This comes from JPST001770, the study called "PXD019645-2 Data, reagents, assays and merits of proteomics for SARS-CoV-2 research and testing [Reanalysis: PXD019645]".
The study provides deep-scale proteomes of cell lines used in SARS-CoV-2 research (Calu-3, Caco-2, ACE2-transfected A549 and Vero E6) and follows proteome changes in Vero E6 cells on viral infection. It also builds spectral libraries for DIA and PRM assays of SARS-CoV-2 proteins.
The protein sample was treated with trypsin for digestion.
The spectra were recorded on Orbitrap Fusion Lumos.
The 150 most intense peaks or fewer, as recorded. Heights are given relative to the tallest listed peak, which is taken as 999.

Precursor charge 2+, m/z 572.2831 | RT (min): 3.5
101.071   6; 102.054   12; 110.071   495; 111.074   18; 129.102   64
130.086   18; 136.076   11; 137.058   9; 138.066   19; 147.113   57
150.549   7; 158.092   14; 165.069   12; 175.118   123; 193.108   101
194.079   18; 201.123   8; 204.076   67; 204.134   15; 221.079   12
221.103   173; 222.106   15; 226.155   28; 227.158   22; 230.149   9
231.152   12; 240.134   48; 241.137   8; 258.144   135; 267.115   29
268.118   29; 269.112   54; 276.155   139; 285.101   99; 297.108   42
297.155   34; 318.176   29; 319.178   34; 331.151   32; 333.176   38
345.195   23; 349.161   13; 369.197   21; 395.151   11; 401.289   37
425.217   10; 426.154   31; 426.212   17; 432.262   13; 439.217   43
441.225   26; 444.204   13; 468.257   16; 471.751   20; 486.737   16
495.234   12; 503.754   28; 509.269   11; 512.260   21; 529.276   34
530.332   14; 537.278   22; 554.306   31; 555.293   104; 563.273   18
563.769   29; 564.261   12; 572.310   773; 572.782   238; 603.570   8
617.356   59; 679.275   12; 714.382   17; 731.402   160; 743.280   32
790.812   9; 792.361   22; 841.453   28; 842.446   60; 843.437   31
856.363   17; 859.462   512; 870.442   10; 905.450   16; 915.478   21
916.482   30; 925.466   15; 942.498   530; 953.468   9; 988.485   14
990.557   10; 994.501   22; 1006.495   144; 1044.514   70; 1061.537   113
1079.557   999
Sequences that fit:
- HM[Oxidation]QNSEIIR, high, 99%
Modifications: oxidation on M2; Matched intensity: 41%; Bond coverage: 8 of 8; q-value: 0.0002; Precursor neutral mass: 1142.552 Da
Matched peaks:
942.498 y8-CH4SO
859.462 y7
110.071 Imm-H
221.103 b2-CH4SO
731.402 y6
1006.495 y8
175.118 y1
285.101 b2
842.446 y7-NH3
617.356 y5
401.289 y3
743.280 b6
563.769 p-NH3++
503.754 y8++
841.453 y7-H2O
792.361 b7-CH4SO
471.751 y8-CH4SO++
563.273 p-H2O++
111.074 Imm-H 13C
714.382 y6-NH3
856.363 b7
905.450 b8-CH4SO
222.106 b2-CH4SO 13C
530.332 y4
158.092 y1-NH3
988.485 y8-H2O
349.161 b3-CH4SO
679.275 b6-CH4SO
102.054 Imm-E
495.234 y8-NH3++
395.151 b3-H2O
101.071 Imm-Q